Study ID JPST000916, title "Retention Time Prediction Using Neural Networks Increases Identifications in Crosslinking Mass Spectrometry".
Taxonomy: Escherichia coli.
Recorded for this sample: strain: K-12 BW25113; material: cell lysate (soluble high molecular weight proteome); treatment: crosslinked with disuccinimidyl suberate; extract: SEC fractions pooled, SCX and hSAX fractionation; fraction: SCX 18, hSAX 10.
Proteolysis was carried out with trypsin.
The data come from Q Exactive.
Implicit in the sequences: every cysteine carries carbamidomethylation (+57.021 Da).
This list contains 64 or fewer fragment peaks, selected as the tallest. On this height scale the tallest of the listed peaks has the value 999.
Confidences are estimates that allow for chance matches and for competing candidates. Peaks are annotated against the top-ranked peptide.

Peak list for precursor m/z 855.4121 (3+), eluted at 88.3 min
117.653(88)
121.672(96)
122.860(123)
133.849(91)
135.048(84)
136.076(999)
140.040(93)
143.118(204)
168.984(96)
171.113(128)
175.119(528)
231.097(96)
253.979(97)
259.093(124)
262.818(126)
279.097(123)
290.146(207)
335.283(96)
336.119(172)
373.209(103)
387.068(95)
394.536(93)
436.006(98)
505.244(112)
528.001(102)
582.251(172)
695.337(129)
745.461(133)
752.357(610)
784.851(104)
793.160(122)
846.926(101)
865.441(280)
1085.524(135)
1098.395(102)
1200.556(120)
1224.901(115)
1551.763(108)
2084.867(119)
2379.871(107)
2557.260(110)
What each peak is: 175.119 = y1, 290.146 = y2, 582.251 = y4, 695.337 = y5, 752.357 = y6, 865.441 = y7, 1085.524 = y9, 1200.556 = y10, 373.209 = b4, 143.118 = int(GL-CO), 171.113 = int(GL), 231.097 = int(TE), 279.097 = int(YD), 336.119 = int(YDG), 136.076 = imm(Y)
Best hit: SALTEGLEVMGIYDGYLGLYEDR
Match probability: 90%
PTMs: none
Molecular formula: C114H174N26O39S
Mass error: -0.3 ppm
Bonds covered: 9 of 22
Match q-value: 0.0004
Source protein: ATP-dependent 6-phosphofructokinase isozyme 1 (pfkA, P0A797)
Position in protein: 27-49
Organism: Escherichia coli
Order not shown by the fragments: S1-T4, E5-Y13, G15-Y16, Y20-E21